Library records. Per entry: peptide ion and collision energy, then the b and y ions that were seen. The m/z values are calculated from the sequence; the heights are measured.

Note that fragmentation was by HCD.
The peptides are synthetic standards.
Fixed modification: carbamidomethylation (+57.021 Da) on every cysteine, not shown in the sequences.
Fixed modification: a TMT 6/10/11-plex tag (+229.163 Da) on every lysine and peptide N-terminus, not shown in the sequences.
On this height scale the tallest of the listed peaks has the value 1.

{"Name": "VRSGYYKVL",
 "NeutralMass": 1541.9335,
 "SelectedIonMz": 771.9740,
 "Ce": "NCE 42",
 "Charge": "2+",
 "mz": [231.170,329.239,478.264,485.340,572.372,588.428,629.393,656.893,706.427,751.492,792.457,955.520,971.576,1058.608,1214.709],
 "int": [0.33,0.86,0.09,0.54,0.14,0.41,0.13,1.00,0.22,0.27,0.11,0.78,0.22,0.39,0.16],
 "ion": ["y2","b1","b6++","b2","b3","y3","b4","b7++","b8++","y4","b5","b6","y6","y7","y8"]}

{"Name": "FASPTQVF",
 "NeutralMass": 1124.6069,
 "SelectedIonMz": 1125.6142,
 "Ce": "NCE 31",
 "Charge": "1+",
 "mz": [166.086,377.239,448.276,535.308,591.314,632.361,733.408,861.467,960.535],
 "int": [0.04,0.35,0.53,1.00,0.12,0.07,0.28,0.81,0.56],
 "ion": ["y1","b1","b2","b3","y5","b4","b5","b6","b7"]}

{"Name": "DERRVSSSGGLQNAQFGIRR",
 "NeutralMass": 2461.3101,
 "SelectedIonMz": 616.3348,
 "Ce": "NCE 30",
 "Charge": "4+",
 "mz": [175.119,345.197,474.240,530.291,539.283,562.962,663.700,706.714,763.407],
 "int": [0.67,1.00,0.67,0.33,0.67,0.33,1.00,0.67,0.33],
 "ion": ["y1","b1","b2","b7++","b13+++","b14+++","y18+++","y19+++","b19+++"]}

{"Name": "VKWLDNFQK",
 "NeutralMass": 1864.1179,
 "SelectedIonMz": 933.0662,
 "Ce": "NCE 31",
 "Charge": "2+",
 "mz": [329.239,376.276,504.334,550.847,651.403,686.497,745.432,765.446,768.951,872.576,880.473,985.660,993.557,1100.687,1179.636,1214.730,1361.798,1489.857,1536.894],
 "int": [0.17,0.42,0.15,0.07,0.11,0.34,0.08,0.98,0.31,0.12,0.18,0.16,0.19,1.00,0.31,0.15,0.13,0.15,0.13],
 "ion": ["b1","y1","y2","b5++","y3","b2","b8++","y4","y8++","b3","y5","b4","y6","b5","y7","b6","b7","b8","y8"]}

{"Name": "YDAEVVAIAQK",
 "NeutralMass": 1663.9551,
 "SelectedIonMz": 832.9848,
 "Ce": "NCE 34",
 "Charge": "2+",
 "mz": [376.276,393.234,504.334,508.260,575.371,579.298,688.456,708.340,759.493,807.409,858.561,906.477,957.629,977.514,1090.598,1157.709,1272.736],
 "int": [1.00,0.19,0.26,0.64,0.55,0.47,0.34,0.53,0.28,0.64,0.35,0.46,0.22,0.59,0.33,0.27,0.17],
 "ion": ["y1","b1","y2","b2","y3","b3","y4","b4","y5","b5","y6","b6","y7","b7","b8","y9","y10"]}

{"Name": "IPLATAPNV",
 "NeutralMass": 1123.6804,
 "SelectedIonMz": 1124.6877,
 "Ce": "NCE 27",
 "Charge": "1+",
 "mz": [329.182,343.254,400.219,440.307,501.267,553.391,572.304,624.428,725.476,782.441,796.513,893.566,1007.609],
 "int": [0.14,0.37,0.05,0.02,0.01,0.14,0.01,0.24,0.35,0.51,1.00,0.02,0.05],
 "ion": ["y3","b1","y4","b2","y5","b3","y6","b4","b5","y8","b6","b7","b8"]}

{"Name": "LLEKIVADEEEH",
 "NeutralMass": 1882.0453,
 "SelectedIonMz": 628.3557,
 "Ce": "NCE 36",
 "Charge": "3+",
 "mz": [156.077,285.119,343.254,414.162,456.338,471.823,528.365,543.205,577.899,585.381,613.418,658.231,670.931,729.269,735.453,799.974,828.337,864.495,942.639],
 "int": [1.00,0.12,0.16,0.03,0.04,0.09,0.17,0.04,0.21,0.05,0.10,0.01,0.44,0.02,0.19,0.24,0.01,0.21,0.01],
 "ion": ["y1","y2","b1","y3","b2","b4++","b5++","y4","b6++","b3","b7++","y5","b8++","y6","b9++","b10++","y7","b11++","b4"]}

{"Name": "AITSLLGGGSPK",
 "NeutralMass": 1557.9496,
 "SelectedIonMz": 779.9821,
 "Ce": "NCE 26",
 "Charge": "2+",
 "mz": [301.207,376.276,414.291,473.328,515.339,560.361,602.371,617.382,629.882,674.403,715.455,731.425,828.539,844.509,885.561,942.582,957.593,999.604,1044.625,1086.636,1145.673,1258.757],
 "int": [0.26,0.04,0.42,0.69,0.27,0.12,0.20,0.15,0.02,0.26,0.53,1.00,0.77,0.51,0.23,0.12,0.12,0.09,0.19,0.37,0.30,0.12],
 "ion": ["b1","y1","b2","y2","b3","y3","b4","y4","y11++","y5","b5","y6","b6","y7","b7","b8","y8","b9","y9","b10","y10","y11"]}

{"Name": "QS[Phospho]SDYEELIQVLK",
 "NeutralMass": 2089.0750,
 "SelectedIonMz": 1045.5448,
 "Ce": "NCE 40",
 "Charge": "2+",
 "mz": [358.229,376.276,489.360,525.227,588.428,716.487,727.286,829.571,890.349,942.655,1019.392,1071.698,1148.435,1200.740,1261.519,1363.803,1374.603,1478.830,1565.862],
 "int": [0.56,1.00,0.72,0.03,0.38,0.46,0.12,0.22,0.05,0.14,0.07,0.10,0.14,0.04,0.05,0.09,0.03,0.03,0.03],
 "ion": ["b1","y1","y2","b2","y3","y4","b4","y5","b5","y6","b6","y7","b7","y8","b8","y9","b9","y10","y11"]}

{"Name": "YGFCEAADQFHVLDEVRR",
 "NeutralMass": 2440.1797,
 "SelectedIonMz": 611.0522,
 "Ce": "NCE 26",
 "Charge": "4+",
 "mz": [215.648,280.169,450.255,495.592,512.288,519.271,585.823,597.323,615.628,649.852,707.365,742.884,757.354,778.402,842.924,886.397,922.939,941.935,957.434,1028.471],
 "int": [0.11,0.11,0.14,0.11,0.09,0.14,0.17,0.57,0.11,0.26,0.66,1.00,0.20,0.94,0.60,0.29,0.03,0.03,0.03,0.03],
 "ion": ["y3++","y4++","b2","y12+++","y8++","y13+++","y9++","b3","y15+++","y10++","y11++","y12++","b4","y13++","y14++","b5","y15++","b14++","b6","b7"]}

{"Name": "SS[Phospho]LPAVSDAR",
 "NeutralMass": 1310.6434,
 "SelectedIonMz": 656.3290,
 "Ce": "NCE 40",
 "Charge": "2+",
 "mz": [175.119,246.156,317.202,361.183,448.215,484.201,547.283,597.285,618.321,715.373,765.375,828.457],
 "int": [0.18,1.00,0.11,0.02,0.02,0.02,0.01,0.02,0.01,0.11,0.02,0.04],
 "ion": ["y1","y2","b1","y3","y4","b2","y5","b3","y6","y7","b5","y8"]}

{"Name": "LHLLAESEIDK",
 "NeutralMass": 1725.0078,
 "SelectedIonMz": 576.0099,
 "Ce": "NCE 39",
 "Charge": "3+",
 "mz": [240.660,297.202,302.697,343.254,353.744,376.276,389.263,453.784,480.313,491.303,497.300,593.397,604.387,706.481,733.429,777.518,820.461,906.561,949.504,993.593,1020.541,1122.636],
 "int": [0.25,0.62,0.01,0.19,0.43,0.67,0.32,0.13,1.00,0.65,0.06,0.44,0.29,0.14,0.08,0.06,0.12,0.03,0.04,0.01,0.04,0.01],
 "ion": ["b2++","b3++","y3++","b1","b4++","y1","b5++","b6++","b2","y2","b7++","b3","y3","b4","y4","b5","y5","b6","y6","b7","y7","b8"]}